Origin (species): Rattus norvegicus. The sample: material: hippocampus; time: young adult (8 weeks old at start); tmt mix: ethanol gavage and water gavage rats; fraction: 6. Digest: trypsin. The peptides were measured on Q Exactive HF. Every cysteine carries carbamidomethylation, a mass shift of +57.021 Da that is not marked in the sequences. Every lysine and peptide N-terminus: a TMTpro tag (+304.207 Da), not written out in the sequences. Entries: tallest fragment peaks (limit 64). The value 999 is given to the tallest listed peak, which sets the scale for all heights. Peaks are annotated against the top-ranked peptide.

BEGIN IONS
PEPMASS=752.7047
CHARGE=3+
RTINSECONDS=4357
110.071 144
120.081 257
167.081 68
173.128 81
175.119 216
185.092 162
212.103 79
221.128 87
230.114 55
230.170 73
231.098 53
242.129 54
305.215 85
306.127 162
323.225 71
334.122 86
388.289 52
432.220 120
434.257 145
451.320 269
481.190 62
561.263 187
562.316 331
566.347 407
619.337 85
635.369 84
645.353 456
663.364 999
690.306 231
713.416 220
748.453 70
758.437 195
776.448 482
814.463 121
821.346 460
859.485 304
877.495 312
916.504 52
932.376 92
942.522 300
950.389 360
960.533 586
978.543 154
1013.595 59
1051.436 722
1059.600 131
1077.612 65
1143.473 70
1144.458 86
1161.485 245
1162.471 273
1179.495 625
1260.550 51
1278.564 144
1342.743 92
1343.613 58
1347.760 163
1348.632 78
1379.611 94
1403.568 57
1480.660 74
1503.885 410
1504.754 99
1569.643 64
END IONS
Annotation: [(175.119, "y1"), (432.220, "y3"), (561.263, "y4"), (690.306, "y5"), (821.346, "y6"), (950.389, "y7"), (1051.436, "y8"), (1179.495, "y9"), (1278.564, "y10"), (1379.611, "y11"), (1480.660, "y12"), (434.257, "b1"), (562.316, "b2"), (663.364, "b3"), (776.448, "b4"), (877.495, "b5"), (978.543, "b6"), (1077.612, "b7"), (932.376, "y7-H2O"), (1161.485, "y9-H2O"), (1162.471, "y9-NH3"), (1260.550, "y10-H2O"), (645.353, "b3-H2O"), (758.437, "b4-H2O"), (859.485, "b5-H2O"), (960.533, "b6-H2O"), (1059.600, "b7-H2O"), (635.369, "a3"), (748.453, "a4"), (212.103, "internal QT-H2O"), (230.114, "internal QT"), (231.098, "internal TE"), (305.215, "whole tag")]
Match: EQTLTTVQTEMEEQER [0.99]
Modified residues: only the fixed ones; Molecular formula: C86[13C]7H155N23[15N]2O37S; Species: Rattus norvegicus; Order taken from the database: Q14-E15